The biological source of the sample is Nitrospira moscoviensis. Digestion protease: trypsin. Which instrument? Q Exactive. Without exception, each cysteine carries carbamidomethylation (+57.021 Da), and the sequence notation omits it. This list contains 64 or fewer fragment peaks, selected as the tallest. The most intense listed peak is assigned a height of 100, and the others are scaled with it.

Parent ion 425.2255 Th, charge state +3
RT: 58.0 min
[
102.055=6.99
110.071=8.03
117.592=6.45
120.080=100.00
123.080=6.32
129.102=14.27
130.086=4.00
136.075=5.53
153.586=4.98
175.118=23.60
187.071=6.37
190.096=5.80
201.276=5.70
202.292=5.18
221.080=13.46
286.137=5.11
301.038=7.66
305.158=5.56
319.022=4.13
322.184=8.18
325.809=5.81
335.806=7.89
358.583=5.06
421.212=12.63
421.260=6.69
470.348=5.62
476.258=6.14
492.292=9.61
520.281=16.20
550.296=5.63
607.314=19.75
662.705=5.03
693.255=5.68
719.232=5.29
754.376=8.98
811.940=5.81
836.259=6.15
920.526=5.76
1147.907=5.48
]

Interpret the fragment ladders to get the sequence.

From precursor m/z 425.2255 and charge 3+, the neutral mass comes to 1272.655 Da.

From a start of water plus a proton (19.018), the y ions read from the C-terminal end:
y1 175.118: +156.100 = R
y2 322.184: +147.066 = F
y3 421.260: +99.076 = V
y4 550.296: +129.036 = E
y5 607.314: +57.018 = G
y6 754.376: +147.062 = F
Final y -> MH+: 519.29 = an unresolved gap

Reading from the N-terminal end, the b series starts at a proton (1.007):
b(n) 421.212: +420.205 = an unresolved gap
b(n) 520.281: +99.069 = V

Result: [420.205]VFGEVFR, incomplete where a mass is shown.

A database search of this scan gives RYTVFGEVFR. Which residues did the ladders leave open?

420.205 = RYT (calculated 420.212)
Its calculated mass is 1272.662 Da, and the precursor gives 1272.655.

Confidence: very strong
Ion assignments: 120.080 -> imm. F; 175.118 -> y1; 607.314 -> y5; 520.281 -> b4; 421.212 -> b3; 492.292 -> a4; 754.376 -> y6; 322.184 -> y2; 102.055 -> imm. E; 421.260 -> y3; 187.071 -> int(GE); 550.296 -> y4; 305.158 -> y2-NH3; 136.075 -> imm. Y; 286.137 -> int(GEV)